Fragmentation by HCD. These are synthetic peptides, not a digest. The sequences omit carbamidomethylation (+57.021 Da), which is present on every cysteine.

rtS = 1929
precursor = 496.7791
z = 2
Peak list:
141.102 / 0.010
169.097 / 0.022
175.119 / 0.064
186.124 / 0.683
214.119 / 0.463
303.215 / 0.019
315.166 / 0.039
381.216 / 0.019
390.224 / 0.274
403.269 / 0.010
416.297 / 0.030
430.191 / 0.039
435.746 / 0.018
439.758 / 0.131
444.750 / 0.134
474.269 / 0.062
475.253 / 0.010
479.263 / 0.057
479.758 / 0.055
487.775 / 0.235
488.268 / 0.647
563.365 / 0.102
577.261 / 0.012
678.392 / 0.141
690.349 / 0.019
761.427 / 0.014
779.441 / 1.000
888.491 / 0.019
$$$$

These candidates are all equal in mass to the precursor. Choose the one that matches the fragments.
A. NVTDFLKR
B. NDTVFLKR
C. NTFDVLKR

Which one? A, NVTDFLKR. The number of matched b and y ions is 13 for A, 8 for B and 6 for C.

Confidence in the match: high
Peaks accounted for: 175.119 y1 | 186.124 a2 | 214.119 b2 | 303.215 y2 | 315.166 b3 | 381.216 y6-H2O²⁺ | 390.224 y6²⁺ | 416.297 y3 | 430.191 b4 | 439.758 y7²⁺ | 487.775 prec-H2O²⁺ | 488.268 prec-NH3²⁺ | 563.365 y4 | 577.261 b5 | 678.392 y5 | 690.349 b6 | 761.427 y6-H2O | 779.441 y6